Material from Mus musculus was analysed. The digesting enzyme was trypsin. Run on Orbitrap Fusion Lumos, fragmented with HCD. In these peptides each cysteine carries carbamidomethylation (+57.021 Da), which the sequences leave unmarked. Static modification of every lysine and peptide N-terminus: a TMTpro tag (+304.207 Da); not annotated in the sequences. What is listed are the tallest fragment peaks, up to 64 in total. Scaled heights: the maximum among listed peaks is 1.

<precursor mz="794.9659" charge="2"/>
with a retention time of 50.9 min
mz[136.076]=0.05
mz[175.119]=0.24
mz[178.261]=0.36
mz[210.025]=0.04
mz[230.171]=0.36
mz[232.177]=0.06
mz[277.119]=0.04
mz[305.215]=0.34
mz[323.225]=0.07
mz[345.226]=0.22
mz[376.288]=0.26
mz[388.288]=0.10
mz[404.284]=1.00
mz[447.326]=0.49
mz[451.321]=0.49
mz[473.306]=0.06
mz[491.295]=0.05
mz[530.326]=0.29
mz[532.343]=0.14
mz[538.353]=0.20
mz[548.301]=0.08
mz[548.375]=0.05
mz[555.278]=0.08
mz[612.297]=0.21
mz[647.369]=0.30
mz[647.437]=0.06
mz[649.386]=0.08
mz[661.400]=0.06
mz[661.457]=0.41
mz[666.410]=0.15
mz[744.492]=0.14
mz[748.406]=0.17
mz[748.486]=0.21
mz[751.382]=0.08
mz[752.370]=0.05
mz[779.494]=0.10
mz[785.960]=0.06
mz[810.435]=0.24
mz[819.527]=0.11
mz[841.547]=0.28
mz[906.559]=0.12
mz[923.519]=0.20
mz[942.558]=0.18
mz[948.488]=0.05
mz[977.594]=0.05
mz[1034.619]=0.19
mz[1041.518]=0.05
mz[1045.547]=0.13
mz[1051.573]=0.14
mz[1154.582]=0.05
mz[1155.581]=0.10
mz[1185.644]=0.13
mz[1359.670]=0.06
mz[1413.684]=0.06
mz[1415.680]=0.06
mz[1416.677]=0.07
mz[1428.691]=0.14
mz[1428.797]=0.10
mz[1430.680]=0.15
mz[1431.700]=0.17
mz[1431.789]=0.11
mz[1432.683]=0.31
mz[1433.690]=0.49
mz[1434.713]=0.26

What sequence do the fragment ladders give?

The neutral mass calculated from the precursor m/z 794.9659 and charge 2+ is 1587.917 Da.

y series, read from the C-terminus, starting from water plus a proton (19.018):
y1 451.321: +432.303 = K(+304.21)
y2 538.353: +87.032 = S
y3 666.410: +128.057 = Q
y4 779.494: +113.084 = L/I
y5 942.558: +163.064 = Y
y7 1185.644: +243.086 = a gap, perhaps D + Q, or E + N, or G + W
MH+ - last y ion: 403.28 = V with the terminal +304.21

b series, read from the N-terminus, starting from a proton (1.007):
b1 404.284: +403.277 = V with the terminal +304.21
b2 532.343: +128.059 = Q
b3 647.369: +115.026 = D
b4 810.435: +163.066 = Y
b5 923.519: +113.084 = L/I
b6 1051.573: +128.054 = Q
Remaining mass between the last b ion and MH+ - H2O: 519.34 = a gap, perhaps K(+304.21) + S

VQDYIQSK is the matched peptide, and its calculated mass is 1587.912 Da. The masses do not tell L from I, so that choice is not read from the ladders.

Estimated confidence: very high
Assignments: {"y1": 451.321, "y2": 538.353, "y3": 666.410, "y4": 779.494, "y5": 942.558, "y7": 1185.644, "b1": 404.284, "b2": 532.343, "b3": 647.369, "b4": 810.435, "b5": 923.519, "b6": 1051.573, "y3-NH3": 649.386, "a1": 376.288, "precursor-H2O²⁺": 785.960, "Imm-Y": 136.076, "whole tag": 305.215}